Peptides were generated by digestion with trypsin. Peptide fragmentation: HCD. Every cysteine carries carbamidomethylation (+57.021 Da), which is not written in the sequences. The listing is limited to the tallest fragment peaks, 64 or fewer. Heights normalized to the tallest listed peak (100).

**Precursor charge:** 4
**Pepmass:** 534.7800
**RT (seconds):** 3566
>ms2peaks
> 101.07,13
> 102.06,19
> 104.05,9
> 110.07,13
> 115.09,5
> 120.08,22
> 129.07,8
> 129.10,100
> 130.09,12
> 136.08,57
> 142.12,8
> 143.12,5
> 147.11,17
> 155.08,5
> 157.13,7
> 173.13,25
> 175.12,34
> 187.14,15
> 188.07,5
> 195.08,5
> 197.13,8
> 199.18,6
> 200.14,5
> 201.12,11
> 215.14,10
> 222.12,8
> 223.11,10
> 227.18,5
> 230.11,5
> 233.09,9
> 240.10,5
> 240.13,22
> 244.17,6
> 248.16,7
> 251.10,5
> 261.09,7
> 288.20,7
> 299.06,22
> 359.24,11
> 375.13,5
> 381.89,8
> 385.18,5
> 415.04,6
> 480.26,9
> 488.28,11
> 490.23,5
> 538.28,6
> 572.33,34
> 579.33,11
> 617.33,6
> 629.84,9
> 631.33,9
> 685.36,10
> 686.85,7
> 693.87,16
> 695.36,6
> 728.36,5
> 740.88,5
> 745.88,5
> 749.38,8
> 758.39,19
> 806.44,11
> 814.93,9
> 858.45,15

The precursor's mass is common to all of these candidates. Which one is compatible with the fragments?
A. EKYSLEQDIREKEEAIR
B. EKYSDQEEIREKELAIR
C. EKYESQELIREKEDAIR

A
Matched b and y fragment ions: 12 for A, 5 for B and 4 for C.

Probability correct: 0.99
Fragment ions: imm. Q = 101.07, a1 = 102.06, imm. Y = 136.08, y1 = 175.12, b2-18 = 240.13, y2 = 288.20, y3 = 359.24, y9^3 = 381.89, y4 = 488.28, b4-18 = 490.23, y9^2 = 572.33, y5 = 617.33, y10^2 = 629.84, y11-17^2 = 685.36, y11^2 = 693.87, y12-18^2 = 749.38, y12^2 = 758.39, y13^2 = 814.93, y14^2 = 858.45